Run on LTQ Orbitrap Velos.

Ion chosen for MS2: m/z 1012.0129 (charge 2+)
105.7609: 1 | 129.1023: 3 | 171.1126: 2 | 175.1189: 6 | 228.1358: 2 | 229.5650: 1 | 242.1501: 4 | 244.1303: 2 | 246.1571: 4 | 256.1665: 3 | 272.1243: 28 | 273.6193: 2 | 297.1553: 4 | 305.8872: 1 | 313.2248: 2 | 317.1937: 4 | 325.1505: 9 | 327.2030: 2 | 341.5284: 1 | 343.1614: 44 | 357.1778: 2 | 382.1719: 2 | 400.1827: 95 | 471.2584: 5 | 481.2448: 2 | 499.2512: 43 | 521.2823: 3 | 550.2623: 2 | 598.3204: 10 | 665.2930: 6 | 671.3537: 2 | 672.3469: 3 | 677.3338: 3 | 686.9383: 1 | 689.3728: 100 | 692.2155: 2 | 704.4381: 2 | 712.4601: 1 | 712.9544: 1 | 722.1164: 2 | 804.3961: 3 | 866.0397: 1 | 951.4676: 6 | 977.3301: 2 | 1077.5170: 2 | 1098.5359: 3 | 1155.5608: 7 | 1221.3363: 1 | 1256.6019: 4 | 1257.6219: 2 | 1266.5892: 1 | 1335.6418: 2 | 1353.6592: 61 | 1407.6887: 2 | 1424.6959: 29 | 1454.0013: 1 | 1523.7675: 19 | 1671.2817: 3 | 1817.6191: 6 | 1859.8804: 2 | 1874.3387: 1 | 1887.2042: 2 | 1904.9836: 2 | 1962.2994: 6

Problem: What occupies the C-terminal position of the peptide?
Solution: Arginine, symbol R.

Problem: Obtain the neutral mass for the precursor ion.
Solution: Result 2022.011 Da; calc: (m/z − 1.00728) × 2.

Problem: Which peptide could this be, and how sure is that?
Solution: [iTRAQ8plex]-VVAP[Oxidation]T[Phospho]GFFDPAGFAAR - 90%

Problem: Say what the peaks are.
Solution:
175.1189  y1
246.1571  y2
317.1937  y3
521.2823  y5
689.3728  y7
804.3961  y8
951.4676  y9
1098.5359  y10
1155.5608  y11
672.3469  y7-NH3

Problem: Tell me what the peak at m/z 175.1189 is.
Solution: The peak at m/z 175.1189 is the ion y1, which here means the last residue (R), charge 1+.

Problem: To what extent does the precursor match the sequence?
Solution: The theoretical value, m/z 1012.0032, yields a relative error of +9.6 ppm.

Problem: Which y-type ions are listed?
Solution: y1, y2, y3, y5, y7, y8, y9, y10 and y11.